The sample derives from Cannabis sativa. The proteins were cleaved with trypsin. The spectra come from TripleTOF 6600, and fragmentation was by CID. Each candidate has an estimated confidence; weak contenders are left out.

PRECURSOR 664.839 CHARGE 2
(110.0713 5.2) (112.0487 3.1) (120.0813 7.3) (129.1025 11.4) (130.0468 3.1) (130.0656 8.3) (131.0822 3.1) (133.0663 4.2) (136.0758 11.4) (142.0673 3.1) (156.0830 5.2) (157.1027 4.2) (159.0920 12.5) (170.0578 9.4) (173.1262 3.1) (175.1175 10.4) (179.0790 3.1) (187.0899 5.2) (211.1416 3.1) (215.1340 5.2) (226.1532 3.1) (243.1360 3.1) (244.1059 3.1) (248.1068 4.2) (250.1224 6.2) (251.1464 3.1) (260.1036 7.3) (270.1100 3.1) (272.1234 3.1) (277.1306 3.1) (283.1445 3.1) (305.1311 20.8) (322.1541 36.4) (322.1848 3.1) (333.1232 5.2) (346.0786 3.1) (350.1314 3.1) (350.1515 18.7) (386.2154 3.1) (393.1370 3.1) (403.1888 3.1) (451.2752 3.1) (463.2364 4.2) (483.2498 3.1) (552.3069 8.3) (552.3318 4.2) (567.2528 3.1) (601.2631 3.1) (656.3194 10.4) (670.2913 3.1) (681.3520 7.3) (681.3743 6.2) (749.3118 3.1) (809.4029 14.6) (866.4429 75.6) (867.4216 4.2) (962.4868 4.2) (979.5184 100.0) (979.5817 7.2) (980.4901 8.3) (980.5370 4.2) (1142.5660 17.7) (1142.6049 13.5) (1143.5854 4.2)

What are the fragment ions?
  175.1175 y1+ +R
  451.2752 y3+ +YL
  552.3069 y4+ +T
  681.3520 y5+ +E
  809.4029 y6+ +Q
  866.4429 y7+ +G
  979.5184 y8+ +L
  1142.5660 y9+ +Y
  350.1515 b2+ +WY
  463.2364 b3+ +L
  962.4868 y8-NH3+
  322.1541 a2+
  656.3194 p-NH3++
  136.0758 Y immonium
  159.0920 W immonium

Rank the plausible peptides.
1) WYLGQETYLR (99%)

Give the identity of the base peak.
m/z 979.5184 is labelled y8+, which refers to the last 8 residues (LGQETYLR), charge 1+.